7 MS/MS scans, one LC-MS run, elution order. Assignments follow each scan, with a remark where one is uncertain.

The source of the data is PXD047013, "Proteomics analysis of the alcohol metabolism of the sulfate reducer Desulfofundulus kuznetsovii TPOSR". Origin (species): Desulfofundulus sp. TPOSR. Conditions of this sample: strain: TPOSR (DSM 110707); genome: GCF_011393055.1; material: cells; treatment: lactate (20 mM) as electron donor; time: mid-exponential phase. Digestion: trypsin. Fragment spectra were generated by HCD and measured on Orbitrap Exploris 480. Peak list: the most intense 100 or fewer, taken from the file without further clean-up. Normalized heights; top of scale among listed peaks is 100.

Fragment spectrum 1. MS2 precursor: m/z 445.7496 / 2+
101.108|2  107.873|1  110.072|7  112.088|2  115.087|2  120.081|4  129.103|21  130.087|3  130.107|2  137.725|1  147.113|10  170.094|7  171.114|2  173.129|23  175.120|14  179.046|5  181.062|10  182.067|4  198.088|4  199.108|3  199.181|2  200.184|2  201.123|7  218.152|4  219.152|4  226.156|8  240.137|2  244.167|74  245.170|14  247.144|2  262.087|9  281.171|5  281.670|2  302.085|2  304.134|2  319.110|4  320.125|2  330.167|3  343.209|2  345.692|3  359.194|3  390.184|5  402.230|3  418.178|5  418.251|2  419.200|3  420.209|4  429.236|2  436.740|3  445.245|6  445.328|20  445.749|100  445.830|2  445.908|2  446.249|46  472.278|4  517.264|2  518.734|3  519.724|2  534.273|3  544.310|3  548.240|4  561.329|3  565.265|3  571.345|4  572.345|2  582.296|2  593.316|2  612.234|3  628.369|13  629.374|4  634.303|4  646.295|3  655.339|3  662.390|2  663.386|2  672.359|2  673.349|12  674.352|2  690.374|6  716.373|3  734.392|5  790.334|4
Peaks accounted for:
y1	175.120
y4	561.329
y4++	281.171
y5	690.374
y5++	345.692
y6++	402.230
b2	201.123
b3	330.167
b4	429.236
b6	716.373
y4-NH3	544.310
y5-H2O	672.359
y5-NH3	673.349
a2	173.129
prec-H2O++	436.740
prec++	445.749
imm(R-NH3)	112.088
y4++ M+1	281.670
prec++ M+1	446.249
y5-NH3 M+1	674.352
Putative IDs:
  SIEVMRR 45%

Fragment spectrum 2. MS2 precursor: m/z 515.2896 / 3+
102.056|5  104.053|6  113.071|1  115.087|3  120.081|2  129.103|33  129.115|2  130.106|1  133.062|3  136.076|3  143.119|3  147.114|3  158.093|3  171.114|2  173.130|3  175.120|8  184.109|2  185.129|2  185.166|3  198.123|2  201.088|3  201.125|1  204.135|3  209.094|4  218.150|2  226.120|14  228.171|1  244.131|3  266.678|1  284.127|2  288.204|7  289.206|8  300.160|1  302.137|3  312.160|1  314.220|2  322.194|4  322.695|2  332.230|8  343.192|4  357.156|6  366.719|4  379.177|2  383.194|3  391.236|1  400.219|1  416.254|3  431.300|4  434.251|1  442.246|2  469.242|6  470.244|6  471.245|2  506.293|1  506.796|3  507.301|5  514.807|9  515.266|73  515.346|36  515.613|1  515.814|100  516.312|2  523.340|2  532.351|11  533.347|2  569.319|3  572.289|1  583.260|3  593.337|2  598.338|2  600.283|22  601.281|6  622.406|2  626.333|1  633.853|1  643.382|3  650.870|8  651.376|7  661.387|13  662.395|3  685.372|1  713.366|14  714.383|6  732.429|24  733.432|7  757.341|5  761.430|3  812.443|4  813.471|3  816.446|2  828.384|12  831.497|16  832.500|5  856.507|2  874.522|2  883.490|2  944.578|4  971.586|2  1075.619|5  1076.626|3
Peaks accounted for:
y1	147.114
y2	204.135
y3	332.230
y4	431.300
y5	532.351
y5++	266.678
y6	661.387
y7	732.429
y7++	366.719
y8	831.497
y8++	416.254
y9	944.578
b5	600.283
b6	713.366
b7	812.443
b8++	442.246
y1-H2O	129.103
y3-H2O	314.220
y6-H2O	643.382
y6-H2O++	322.194
b5-NH3	583.260
a5	572.289
a6	685.372
internal AET-H2O	284.127
internal AET	302.137
imm(E)	102.056
imm(M)	104.053
y1-H2O M+1	130.106
y6-H2O++ M+1	322.695
b5 M+1	601.281
y6 M+1	662.395
y7 M+1	733.432
y8 M+1	832.500
Putative IDs:
  [Acetyl]-GKPQM[Oxidation]IVAETVKGK 85%
  GK[Acetyl]PQM[Oxidation]IVAETVKGK 10%
The site of the modification is ambiguous.
Elemental formula: C67H118N18O21S; Mass error: +1.9 ppm; Protein match: Transketolase (GFC01_14715, A0A6N7IVE3)

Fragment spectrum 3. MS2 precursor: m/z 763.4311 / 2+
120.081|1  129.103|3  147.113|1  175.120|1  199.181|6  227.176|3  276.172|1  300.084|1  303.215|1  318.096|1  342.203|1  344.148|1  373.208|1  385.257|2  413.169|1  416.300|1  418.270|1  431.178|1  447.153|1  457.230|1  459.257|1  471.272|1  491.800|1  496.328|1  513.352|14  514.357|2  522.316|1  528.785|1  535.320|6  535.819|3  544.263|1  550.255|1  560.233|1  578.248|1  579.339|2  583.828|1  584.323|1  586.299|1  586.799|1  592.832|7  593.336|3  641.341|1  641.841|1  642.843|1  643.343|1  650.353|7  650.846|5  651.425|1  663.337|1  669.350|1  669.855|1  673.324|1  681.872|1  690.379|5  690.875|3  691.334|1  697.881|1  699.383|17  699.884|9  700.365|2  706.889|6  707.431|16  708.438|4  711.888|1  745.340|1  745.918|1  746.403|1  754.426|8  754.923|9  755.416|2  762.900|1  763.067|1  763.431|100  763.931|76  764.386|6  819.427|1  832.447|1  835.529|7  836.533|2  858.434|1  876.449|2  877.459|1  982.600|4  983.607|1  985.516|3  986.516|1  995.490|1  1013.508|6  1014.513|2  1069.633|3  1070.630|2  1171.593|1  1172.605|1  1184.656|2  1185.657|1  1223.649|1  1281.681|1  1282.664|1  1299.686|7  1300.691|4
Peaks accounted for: nothing assigned
Putative IDs: no peptide assigned

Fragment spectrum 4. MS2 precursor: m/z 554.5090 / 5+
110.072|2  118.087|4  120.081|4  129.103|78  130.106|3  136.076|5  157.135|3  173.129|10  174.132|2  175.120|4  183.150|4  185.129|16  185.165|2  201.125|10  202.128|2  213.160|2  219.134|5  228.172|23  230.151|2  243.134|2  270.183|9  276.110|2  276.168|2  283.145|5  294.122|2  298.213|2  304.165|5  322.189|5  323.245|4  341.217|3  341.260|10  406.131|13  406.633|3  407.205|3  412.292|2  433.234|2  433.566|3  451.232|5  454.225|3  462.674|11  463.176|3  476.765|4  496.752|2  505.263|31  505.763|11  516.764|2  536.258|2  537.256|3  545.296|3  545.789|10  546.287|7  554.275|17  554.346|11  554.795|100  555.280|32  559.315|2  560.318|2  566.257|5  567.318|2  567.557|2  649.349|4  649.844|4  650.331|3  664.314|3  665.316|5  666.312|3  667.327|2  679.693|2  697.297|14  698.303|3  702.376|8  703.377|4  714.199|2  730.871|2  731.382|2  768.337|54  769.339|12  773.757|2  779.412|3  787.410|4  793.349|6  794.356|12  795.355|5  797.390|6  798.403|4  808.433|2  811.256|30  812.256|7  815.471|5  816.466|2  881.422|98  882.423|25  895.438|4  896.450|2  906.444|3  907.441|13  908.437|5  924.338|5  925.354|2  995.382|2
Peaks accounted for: nothing assigned
Putative IDs: none found

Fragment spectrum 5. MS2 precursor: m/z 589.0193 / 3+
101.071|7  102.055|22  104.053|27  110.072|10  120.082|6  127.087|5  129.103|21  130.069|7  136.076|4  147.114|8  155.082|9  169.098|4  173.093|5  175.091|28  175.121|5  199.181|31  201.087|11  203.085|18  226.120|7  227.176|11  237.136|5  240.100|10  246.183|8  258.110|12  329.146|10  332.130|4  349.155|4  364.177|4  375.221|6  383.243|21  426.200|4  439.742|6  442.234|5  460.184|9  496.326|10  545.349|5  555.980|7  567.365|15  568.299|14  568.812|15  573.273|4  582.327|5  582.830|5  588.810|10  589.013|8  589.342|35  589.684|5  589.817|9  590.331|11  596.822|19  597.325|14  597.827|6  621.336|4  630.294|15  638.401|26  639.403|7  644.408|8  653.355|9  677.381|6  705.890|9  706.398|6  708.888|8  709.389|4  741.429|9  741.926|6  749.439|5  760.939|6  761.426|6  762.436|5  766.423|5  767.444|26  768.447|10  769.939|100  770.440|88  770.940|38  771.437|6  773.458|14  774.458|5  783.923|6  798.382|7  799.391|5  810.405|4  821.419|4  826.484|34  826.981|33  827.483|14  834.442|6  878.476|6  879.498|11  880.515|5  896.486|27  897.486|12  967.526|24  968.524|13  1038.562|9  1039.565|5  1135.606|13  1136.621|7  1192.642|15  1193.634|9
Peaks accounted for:
y1	147.114
y4	545.349
y5	644.408
y6	773.458
y13++	741.429
y14++	769.939
y15++	826.484
b2	227.176
b9	879.498
y1-H2O	129.103
y2-NH3++	130.069
y14-H2O++	760.939
y14-NH3++	761.426
a2	199.181
internal GPA	226.120
imm(E)	102.055
y13++ M+1	741.926
y14++ M+1	770.440
y14++ M+2	770.940
y14++ M+3	771.437
y6 M+1	774.458
y15++ M+1	826.981
y15++ M+2	827.483
Putative IDs:
  ILGPAREAAIEVIREK 95%
Elemental formula: C78H137N23O23; Mass error: +5.8 ppm; Protein match: Fructose-bisphosphate aldolase, class II (SAMN02745219_02846, A0A1M6KCB1)

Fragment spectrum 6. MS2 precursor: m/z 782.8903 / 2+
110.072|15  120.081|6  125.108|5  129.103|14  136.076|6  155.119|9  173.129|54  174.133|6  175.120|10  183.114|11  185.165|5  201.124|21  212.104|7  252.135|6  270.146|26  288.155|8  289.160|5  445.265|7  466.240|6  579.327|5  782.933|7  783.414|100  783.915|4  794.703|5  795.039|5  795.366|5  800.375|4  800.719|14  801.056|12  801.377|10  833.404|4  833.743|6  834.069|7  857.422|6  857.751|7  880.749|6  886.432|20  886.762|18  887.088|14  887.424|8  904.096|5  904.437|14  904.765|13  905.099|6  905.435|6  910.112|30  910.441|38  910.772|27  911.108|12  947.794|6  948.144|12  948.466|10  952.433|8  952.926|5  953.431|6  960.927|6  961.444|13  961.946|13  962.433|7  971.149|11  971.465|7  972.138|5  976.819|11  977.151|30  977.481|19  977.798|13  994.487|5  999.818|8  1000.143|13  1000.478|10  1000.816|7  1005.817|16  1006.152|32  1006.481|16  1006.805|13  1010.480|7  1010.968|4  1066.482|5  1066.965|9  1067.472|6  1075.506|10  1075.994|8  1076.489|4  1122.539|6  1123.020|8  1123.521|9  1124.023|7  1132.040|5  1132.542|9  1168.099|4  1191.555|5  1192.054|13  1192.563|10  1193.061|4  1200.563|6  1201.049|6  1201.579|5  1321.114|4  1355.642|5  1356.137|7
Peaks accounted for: nothing assigned
Putative IDs: unassigned

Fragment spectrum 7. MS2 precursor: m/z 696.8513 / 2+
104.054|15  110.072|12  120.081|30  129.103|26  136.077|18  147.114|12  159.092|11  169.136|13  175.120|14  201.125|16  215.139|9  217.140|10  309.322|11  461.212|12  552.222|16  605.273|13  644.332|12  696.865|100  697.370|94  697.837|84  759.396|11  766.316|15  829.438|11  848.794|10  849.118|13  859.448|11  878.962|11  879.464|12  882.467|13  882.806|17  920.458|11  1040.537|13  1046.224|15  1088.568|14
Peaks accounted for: nothing assigned
Putative IDs: unidentified